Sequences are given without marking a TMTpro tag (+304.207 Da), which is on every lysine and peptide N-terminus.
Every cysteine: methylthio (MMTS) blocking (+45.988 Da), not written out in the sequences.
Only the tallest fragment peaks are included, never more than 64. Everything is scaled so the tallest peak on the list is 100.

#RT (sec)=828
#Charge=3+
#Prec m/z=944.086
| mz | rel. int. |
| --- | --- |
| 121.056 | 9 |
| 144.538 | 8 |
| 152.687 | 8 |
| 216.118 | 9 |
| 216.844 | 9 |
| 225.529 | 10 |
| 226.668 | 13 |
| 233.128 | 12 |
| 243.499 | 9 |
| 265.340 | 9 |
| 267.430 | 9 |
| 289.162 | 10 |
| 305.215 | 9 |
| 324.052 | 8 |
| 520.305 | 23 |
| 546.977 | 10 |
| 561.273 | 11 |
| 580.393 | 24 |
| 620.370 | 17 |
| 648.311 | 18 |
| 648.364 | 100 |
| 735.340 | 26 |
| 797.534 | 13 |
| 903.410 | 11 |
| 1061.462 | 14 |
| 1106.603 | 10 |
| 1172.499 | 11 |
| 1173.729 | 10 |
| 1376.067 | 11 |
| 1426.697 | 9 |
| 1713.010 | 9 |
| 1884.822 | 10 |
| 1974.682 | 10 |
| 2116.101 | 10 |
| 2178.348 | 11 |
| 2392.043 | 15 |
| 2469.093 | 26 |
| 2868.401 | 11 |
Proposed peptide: SQQPYNNQGQQQNM(+15.99)ESSGSQGGR
ID confidence: 90%
Other contenders: none close
Modified residues: oxidation on M14 | Elemental formula: C105[13C]7H177N37[15N]2O45S | Calculated mass: 2829.2657 Da | Share of listed intensity explained: 41% | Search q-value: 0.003 | Protein match: TATA-binding protein-associated factor 2N (TAF15, Q92804) | Residues: 79-101 | Taxon: Homo sapiens | Measured neutral mass: 2829.236 Da | Residues whose order the peaks leave open: S1-Q2, P4-E15, G18-Q20, G21-R23
Fragment annotation:
289.162  y(3)
561.273  y(6)
648.311  y(7)
735.340  y(8)
520.305  b(2)
648.364  b(3)
1061.462  y(11)-CH4SO
620.370  a(3)
305.215  cleaved tag

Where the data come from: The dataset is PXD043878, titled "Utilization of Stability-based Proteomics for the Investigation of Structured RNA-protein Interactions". Species: Homo sapiens. The sample: strain: LNCaP; material: nuclear lysate. The protein sample was treated with trypsin for digestion. MS/MS on Orbitrap Exploris 480, fragmentation by HCD.